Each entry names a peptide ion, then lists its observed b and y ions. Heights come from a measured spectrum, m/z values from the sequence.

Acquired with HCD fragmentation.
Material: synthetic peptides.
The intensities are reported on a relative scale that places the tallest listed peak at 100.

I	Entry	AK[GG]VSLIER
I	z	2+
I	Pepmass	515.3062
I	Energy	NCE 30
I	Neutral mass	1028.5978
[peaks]
175.12;7.0 y1
304.16;6.0 y2
314.18;15.0 b2
413.25;11.0 b3
417.25;8.0 y3
479.79;16.0 y7^2
500.28;1.0 b4
530.33;7.0 y4
613.37;2.0 b5
617.36;58.0 y5
716.43;100.0 y6
726.45;2.0 b6
958.57;1.0 y7

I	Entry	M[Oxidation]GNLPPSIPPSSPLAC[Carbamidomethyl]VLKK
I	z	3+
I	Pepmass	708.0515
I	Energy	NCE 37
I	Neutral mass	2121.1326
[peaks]
147.11;32.0 y1
205.06;90.0 b2
275.21;23.0 y2
319.11;97.0 b3
388.29;8.0 y3
432.19;46.0 b4
464.79;14.0 y8^2
487.36;6.0 y4
508.30;6.0 y9^2
529.24;8.0 b5
600.34;26.0 y11^2
647.39;9.0 y5
648.87;100.0 y12^2
713.33;25.0 b7
718.43;18.0 y6
826.41;21.0 b8
831.51;7.0 y7
845.98;24.0 y16^2
928.56;30.0 y8
1015.60;6.0 y9
1020.52;5.0 b10
1102.63;18.0 y10
1199.68;45.0 y11
1296.73;47.0 y12

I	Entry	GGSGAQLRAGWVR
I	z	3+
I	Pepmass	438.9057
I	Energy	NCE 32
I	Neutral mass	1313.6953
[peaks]
115.05;7.0 b2
175.12;13.0 y1
202.08;3.0 b3
274.19;3.0 y2
364.20;2.0 b8^2
372.72;7.0 y6^2
429.26;21.0 y7^2
460.27;2.0 y3
493.29;48.0 y8^2
517.29;5.0 y4
528.81;47.0 y9^2
557.32;100.0 y10^2
588.33;9.0 y5
600.83;45.0 y11^2
629.34;2.0 y12^2

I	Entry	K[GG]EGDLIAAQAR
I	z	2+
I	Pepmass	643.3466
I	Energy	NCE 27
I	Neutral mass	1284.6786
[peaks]
175.12;4.0 y1
246.16;4.0 y2
372.19;23.0 b2
374.21;10.0 y3
429.21;4.0 b3
445.25;19.0 y4
516.29;44.0 y5
544.24;8.0 b4
629.37;26.0 y6
657.32;12.0 b5
742.46;22.0 y7
770.40;17.0 b6
841.44;7.0 b7
857.48;8.0 y8
912.48;5.0 b8
914.51;100.0 y9
1043.55;22.0 y10

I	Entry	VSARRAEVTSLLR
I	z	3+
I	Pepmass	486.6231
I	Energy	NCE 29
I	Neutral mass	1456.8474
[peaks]
175.12;75.0 y1
187.11;8.8 b2
285.68;18.8 b5^2
288.20;5.0 y2
295.19;7.5 y5^2
321.20;6.2 b6^2
385.72;47.5 b7^2
401.29;6.2 y3
435.25;7.5 b8^2
485.78;3.8 b9^2
488.32;27.5 y4
522.81;7.5 y9^2
529.29;25.0 b10^2
585.83;97.5 b11^2
589.37;43.8 y5
642.38;100.0 b12^2
679.90;5.0 y12^2
688.44;27.5 y6
817.48;5.0 y7
888.51;7.5 y8

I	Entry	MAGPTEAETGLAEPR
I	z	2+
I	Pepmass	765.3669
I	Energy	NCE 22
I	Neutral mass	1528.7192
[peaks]
203.08;6.0 b2
260.11;4.0 b3
272.17;35.0 y2
401.21;16.0 y3
458.21;4.0 b5
472.25;15.0 y4
585.34;5.0 y5
587.25;13.0 b6
635.82;51.0 y12^2
642.36;18.0 y6
658.29;9.0 b7
664.33;100.0 y13^2
699.85;17.0 y14^2
743.40;22.0 y7
787.33;7.0 b8
872.45;25.0 y8
888.38;5.0 b9
943.48;38.0 y9
945.40;2.0 b10
1058.48;5.0 b11
1072.53;13.0 y10
1129.52;6.0 b12
1173.57;5.0 y11
1258.56;12.0 b13
1270.63;4.0 y12
1327.65;8.0 y13
1398.69;2.0 y14

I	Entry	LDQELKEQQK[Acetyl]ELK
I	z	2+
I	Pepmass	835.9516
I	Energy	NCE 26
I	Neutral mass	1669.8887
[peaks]
147.11;14.0 y1
260.20;23.0 y2
357.18;15.0 b3
389.24;7.0 y3
486.22;29.0 b4
559.34;13.0 y4
593.35;5.0 y9^2
599.30;19.0 b5
657.87;5.0 y10^2
687.40;6.0 y5
706.36;15.0 b11^2
721.90;100.0 y11^2
779.41;23.0 y12^2
815.46;20.0 y6
856.44;16.0 b7
944.50;51.0 y7
984.50;4.0 b8
1072.60;46.0 y8
1112.56;6.0 b9
1185.68;31.0 y9
1282.66;6.0 b10
1314.73;7.0 y10
1411.71;20.0 b11
1524.79;8.0 b12

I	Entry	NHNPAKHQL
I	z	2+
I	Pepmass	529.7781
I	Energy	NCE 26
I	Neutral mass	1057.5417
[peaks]
132.10;32.3 y1
252.11;100.0 b2
260.16;18.2 y2
366.15;31.3 b3
397.22;30.3 y3
464.23;43.4 b8^2
472.76;29.3 y8^2
662.34;16.2 b6
693.40;85.8 y6
807.45;49.5 y7
927.45;14.1 b8